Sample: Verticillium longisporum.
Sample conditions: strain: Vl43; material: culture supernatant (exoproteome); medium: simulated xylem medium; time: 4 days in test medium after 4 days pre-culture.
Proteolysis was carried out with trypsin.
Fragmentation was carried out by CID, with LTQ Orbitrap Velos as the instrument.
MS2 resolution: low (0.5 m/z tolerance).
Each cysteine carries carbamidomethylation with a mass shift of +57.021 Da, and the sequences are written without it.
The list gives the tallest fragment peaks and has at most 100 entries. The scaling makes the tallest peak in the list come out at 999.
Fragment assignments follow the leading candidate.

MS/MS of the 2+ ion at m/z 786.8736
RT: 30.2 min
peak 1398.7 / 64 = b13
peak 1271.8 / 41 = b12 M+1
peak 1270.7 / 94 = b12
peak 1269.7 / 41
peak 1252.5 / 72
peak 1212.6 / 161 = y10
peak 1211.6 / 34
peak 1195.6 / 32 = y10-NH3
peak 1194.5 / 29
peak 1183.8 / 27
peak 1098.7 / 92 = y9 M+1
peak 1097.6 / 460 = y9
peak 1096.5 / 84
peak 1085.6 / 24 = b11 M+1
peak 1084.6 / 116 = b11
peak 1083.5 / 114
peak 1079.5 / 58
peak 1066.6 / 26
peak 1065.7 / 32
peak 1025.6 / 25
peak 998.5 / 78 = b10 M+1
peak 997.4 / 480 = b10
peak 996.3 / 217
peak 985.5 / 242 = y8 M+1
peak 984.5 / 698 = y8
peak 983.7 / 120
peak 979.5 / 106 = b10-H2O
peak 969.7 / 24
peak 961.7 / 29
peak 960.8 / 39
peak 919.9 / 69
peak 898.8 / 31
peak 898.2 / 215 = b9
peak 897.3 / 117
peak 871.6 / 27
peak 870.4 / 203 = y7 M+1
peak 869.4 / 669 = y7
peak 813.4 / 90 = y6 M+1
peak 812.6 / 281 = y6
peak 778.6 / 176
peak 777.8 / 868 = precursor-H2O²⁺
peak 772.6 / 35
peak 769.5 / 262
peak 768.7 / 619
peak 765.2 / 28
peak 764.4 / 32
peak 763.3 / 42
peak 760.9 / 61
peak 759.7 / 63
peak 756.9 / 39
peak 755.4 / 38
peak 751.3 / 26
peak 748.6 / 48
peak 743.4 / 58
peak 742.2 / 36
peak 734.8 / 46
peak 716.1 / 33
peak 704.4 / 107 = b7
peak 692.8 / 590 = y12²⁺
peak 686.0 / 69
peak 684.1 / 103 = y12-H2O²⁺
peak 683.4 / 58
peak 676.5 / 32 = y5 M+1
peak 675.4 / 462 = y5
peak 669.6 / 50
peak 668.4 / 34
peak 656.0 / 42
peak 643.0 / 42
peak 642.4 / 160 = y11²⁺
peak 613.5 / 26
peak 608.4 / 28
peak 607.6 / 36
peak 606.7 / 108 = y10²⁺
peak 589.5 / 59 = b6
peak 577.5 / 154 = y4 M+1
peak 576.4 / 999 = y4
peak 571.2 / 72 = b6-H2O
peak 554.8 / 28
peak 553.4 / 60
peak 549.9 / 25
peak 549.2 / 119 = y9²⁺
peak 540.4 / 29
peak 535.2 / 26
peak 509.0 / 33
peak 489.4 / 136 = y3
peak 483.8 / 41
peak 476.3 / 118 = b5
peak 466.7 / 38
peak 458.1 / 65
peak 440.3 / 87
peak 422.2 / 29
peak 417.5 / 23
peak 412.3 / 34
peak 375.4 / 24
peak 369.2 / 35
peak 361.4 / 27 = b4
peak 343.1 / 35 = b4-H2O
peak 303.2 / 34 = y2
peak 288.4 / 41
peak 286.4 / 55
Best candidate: STTADLN[Deamidated]GHVSWQR
Reliability: near certain
Molecular formula: C66H101N21O24 | Theoretical neutral mass: 1571.7328 Da | Precursor mass error: -0.1 ppm | Matched intensity: 68% | Bonds covered: 12 of 13 | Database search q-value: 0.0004